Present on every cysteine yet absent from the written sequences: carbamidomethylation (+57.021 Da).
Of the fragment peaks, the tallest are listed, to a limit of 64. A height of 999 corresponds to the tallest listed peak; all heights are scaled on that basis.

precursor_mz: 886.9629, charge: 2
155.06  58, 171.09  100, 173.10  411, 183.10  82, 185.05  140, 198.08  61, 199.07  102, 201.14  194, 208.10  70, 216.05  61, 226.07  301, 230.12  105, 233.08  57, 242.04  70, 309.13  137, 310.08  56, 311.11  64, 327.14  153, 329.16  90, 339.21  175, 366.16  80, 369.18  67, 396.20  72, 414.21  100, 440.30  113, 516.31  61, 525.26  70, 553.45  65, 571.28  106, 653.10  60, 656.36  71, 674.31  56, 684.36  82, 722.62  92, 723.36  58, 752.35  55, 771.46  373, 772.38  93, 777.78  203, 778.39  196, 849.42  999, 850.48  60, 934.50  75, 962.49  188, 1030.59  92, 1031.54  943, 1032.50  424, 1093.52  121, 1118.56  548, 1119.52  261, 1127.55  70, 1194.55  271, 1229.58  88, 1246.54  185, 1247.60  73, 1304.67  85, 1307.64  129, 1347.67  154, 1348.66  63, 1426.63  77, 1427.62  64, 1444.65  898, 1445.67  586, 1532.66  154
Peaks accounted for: 185.05 (y1 +R[Label:13C(6)15N(4)]) | 771.46 (y6) | 934.50 (y7 +Y) | 1031.54 (y8 +P) | 516.31 (y8++) | 1118.56 (y9 +S) | 1246.54 (y10 +Q) | 1347.67 (y11 +T) | 1444.65 (y12 +P) | 723.36 (y12++) | 201.14 (b2 +TV) | 329.16 (b3 +Q) | 656.36 (y5-H2O) | 1229.58 (y10-NH3) | 1426.63 (y12-H2O) | 183.10 (b2-H2O) | 311.11 (b3-H2O) | 173.10 (a2) | 772.38 (y6 isotope) | 1032.50 (y8 isotope) | 1119.52 (y9 isotope) | 1247.60 (y10 isotope) | 1348.66 (y11 isotope) | 1445.67 (y12 isotope)
Shortlist:
  TVQPTQSPYPTQLFR[Label:13C(6)15N(4)], 0.99
Elemental formula: C74[13C]6H123N17[15N]4O24
Monoisotopic mass: 1771.9133 Da
From protein: ETS-related transcription factor Elf-1 (ELF1, P32519)
Species: Homo sapiens
Precursor neutral mass: 1771.911 Da
Order not fixed by the main ion series: T1-V2, P10-F14

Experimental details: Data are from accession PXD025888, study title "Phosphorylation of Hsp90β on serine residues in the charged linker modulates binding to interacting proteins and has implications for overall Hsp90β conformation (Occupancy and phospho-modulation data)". Biological source: Homo sapiens. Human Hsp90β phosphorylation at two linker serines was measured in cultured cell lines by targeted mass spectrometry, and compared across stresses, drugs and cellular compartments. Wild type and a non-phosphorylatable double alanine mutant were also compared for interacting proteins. Mass spectrometer used: Orbitrap Fusion. Low-resolution MS/MS; allow 0.5 m/z on fragment masses.